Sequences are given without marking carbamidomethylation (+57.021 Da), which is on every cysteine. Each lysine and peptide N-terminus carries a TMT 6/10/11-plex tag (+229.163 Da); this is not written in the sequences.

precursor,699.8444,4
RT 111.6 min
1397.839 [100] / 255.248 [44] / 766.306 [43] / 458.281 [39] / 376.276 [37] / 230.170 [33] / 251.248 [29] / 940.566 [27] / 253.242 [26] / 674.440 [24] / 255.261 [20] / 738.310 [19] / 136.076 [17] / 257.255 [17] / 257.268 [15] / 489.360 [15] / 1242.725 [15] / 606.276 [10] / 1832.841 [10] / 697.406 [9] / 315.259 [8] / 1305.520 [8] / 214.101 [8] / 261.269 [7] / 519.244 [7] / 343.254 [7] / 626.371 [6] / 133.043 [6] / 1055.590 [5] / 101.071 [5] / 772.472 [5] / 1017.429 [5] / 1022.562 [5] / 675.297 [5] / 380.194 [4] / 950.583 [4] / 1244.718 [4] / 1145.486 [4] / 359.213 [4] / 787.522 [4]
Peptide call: ECSCPPGQCVANEQYIGQLK [almost certain]
Molecular formula: C112[13C]8H192N30[15N]2O38S3 | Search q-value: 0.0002 | Residues the ladder does not order: P5-G7, V10-Q14, G17-Q18
Assignments:
1397.839 [100] (none) / 255.248 [44] (none) / 766.306 [43] (b(4)) / 458.281 [39] (none) / 376.276 [37] (y(1)) / 230.170 [33] (cleaved tag) / 251.248 [29] (none) / 940.566 [27] (none) / 253.242 [26] (none) / 674.440 [24] (y(4)) / 255.261 [20] (none) / 738.310 [19] (a(4)) / 136.076 [17] (imm. Y) / 257.255 [17] (none) / 257.268 [15] (none) / 489.360 [15] (y(2)) / 1242.725 [15] (none) / 606.276 [10] (b(3)) / 1832.841 [10] (none) / 697.406 [9] (none) / 315.259 [8] (none) / 1305.520 [8] (b(9)) / 214.101 [8] (none) / 261.269 [7] (none) / 519.244 [7] (b(2)) / 343.254 [7] (none) / 626.371 [6] (none) / 133.043 [6] (imm. C(cam)) / 1055.590 [5] (none) / 101.071 [5] (imm. Q) / 772.472 [5] (none) / 1017.429 [5] (b(7)) / 1022.562 [5] (none) / 675.297 [5] (none) / 380.194 [4] (internal PPGQ) / 950.583 [4] (y(6)) / 1244.718 [4] (none) / 1145.486 [4] (b(8)) / 359.213 [4] (b(1)) / 787.522 [4] (y(5))

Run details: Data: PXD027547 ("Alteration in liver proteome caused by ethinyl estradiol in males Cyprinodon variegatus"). Taxonomy: Cyprinodon variegatus. Cleaved with trypsin. The spectra were recorded on LTQ Orbitrap Elite.